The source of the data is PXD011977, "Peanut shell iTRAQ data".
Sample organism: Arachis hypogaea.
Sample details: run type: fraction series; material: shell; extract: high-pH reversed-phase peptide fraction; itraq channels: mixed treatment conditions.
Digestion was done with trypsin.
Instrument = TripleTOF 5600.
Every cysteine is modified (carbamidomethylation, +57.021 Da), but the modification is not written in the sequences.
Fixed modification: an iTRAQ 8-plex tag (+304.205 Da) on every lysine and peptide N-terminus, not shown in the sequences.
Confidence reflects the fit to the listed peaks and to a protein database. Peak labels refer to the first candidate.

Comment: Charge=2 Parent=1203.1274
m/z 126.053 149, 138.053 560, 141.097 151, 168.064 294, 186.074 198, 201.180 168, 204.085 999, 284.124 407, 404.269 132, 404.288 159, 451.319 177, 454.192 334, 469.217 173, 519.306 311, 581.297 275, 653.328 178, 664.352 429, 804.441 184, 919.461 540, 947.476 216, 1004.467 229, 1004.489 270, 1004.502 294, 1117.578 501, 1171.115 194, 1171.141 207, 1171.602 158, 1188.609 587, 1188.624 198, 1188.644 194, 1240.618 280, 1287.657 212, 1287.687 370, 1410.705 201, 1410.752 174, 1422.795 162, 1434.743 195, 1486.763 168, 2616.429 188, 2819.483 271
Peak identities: 404.288 [b1]; 519.306 [b2]; 804.441 [b5]; 919.461 [b6]; 1171.115 [precursor-CH4SO++]; 1240.618 [b9-H2O]; 1486.763 [y12]
Candidate: VDAVDDPELLELVEM(ox)ELR 60%
Measured neutral mass: 2404.240 Da